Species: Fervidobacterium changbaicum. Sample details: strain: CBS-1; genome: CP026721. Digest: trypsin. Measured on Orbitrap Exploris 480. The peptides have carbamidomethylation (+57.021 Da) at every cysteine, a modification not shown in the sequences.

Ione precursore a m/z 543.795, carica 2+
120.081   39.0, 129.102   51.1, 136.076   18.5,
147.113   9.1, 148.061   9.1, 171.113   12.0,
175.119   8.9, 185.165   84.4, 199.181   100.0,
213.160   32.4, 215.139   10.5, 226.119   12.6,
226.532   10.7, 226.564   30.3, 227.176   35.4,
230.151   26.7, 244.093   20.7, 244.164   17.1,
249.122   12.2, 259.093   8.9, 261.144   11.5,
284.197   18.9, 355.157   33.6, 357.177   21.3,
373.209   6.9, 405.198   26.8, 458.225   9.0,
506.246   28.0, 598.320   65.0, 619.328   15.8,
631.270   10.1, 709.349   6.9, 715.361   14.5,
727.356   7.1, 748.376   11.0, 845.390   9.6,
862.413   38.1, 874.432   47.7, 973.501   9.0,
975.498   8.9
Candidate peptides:
1. IVFEPQEPK: 0.99
Mods: none
Monoisotopic mass: 1085.5757 Da
Matched intensity: 40%
Backbone bonds with an ion: 7 of 8
From protein: Polysaccharide export protein (CBS1_08485, A0ABX5QT95)
Taxon: Fervidobacterium changbaicum
Residues whose order the peaks leave open: P5-Q6
Matched peaks:
185.165,a2
598.320,y5
129.102,y1-H2O
874.432,y7
120.081,imm(F)
213.160,b2
244.164,y2
147.113,y1
973.501,y8
727.356,y6
709.349,y6-H2O
373.209,y3